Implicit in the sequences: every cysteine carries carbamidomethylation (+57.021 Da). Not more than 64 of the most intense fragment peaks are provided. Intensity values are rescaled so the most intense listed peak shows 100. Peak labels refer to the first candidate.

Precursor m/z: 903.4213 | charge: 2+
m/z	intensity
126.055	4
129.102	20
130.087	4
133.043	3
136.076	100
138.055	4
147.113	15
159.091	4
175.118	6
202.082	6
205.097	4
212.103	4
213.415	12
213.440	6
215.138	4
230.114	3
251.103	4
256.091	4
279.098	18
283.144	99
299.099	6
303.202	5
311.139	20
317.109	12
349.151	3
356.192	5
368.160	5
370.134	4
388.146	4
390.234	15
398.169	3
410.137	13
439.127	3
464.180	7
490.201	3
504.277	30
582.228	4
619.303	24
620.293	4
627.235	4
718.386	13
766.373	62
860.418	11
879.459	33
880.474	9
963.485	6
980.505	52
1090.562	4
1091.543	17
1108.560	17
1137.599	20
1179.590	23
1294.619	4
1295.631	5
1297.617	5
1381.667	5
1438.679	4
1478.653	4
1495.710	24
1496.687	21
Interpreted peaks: 147.11 (y1 +K) | 303.20 (y3 +GV) | 390.23 (y4 +S) | 504.28 (y5 +N) | 619.30 (y6 +D) | 766.37 (y7 +F) | 879.46 (y8 +I) | 980.51 (y9 +T) | 1108.56 (y10 +Q) | 1179.59 (y11 +A) | 1294.62 (y12 +D) | 1381.67 (y13 +S) | 1438.68 (y14 +G) | 1495.71 (y15 +G) | 311.14 (b2 +YF) | 368.16 (b3 +G) | 627.24 (b6 +GSD) | 129.10 (y1-H2O) | 130.09 (y1-NH3) | 963.49 (y9-NH3) | 1090.56 (y10-H2O) | 1091.54 (y10-NH3) | 283.14 (a2) | 202.08 (int(NS)) | 205.10 (int(FG)) | 212.10 (int(QT-H2O)) | 215.14 (int(TI)) | 230.11 (int(QT)) | 299.10 (int(DNS-H2O)) | 317.11 (int(DNS)) | 349.15 (int(FGGS)) | 464.18 (int(FDNS)) | 136.08 (Y immonium) | 1295.63 (y12 isotope)
Leading candidate: YFGGSDAQTIFDNSGVK, near certain, 99%
Calculated mass: 1804.8268 Da; Precursor error: +0.7 ppm; Neutral mass: 1804.828 Da; Stretches of unproven order: Y1-F2, G15-V16

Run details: The sample comes from Dreissena polymorpha. enzyme=trypsin. The instrument was Q Exactive HF.